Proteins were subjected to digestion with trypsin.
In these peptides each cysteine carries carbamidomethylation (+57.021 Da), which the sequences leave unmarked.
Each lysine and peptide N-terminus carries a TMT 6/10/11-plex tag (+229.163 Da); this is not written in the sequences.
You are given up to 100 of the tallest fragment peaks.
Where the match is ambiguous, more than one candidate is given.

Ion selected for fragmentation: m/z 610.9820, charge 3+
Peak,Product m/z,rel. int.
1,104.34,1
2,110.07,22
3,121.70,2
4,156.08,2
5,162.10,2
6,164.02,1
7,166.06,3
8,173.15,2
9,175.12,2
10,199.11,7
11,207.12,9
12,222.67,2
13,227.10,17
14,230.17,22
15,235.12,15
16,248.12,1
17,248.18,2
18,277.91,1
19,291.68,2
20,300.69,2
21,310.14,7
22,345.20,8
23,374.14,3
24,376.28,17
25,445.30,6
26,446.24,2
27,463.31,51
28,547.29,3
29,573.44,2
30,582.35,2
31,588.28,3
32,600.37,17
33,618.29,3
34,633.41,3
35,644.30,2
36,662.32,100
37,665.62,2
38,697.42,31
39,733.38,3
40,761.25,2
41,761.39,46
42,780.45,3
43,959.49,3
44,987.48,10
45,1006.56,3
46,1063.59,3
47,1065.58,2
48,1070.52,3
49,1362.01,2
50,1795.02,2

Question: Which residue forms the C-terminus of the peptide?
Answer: Lysine, symbol K.

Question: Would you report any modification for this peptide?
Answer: Yes. Mods: oxidation on M8.

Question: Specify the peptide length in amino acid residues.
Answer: The peptide is 12 residues long.

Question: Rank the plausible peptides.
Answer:
1. DTTDVPEM(ox)PHSK	confident

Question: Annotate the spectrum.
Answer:
* 376.28 = y1
* 463.31 = y2
* 600.37 = y3
* 300.69 = y3(2+)
* 697.42 = y4
* 345.20 = b1
* 446.24 = b2
* 547.29 = b3
* 662.32 = b4
* 761.39 = b5
* 987.48 = b7
* 445.30 = y2-H2O
* 582.35 = y3-H2O
* 291.68 = y3-H2O(2+)
* 780.45 = y5-CH4SO
* 644.30 = b4-H2O
* 1070.52 = b8-CH4SO
* 959.49 = a7
* 199.11 = internal-PE-CO
* 207.12 = internal-PH-CO
* 227.10 = internal-PE
* 235.12 = internal-PH
* 374.14 = internal-PEM(ox)
* 110.07 = Imm-H
* 230.17 = tag ion

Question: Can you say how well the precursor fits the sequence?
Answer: The error is +0.4 ppm relative to the theoretical m/z of 610.9818.

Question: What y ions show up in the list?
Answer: y1, y2, y3 and y4.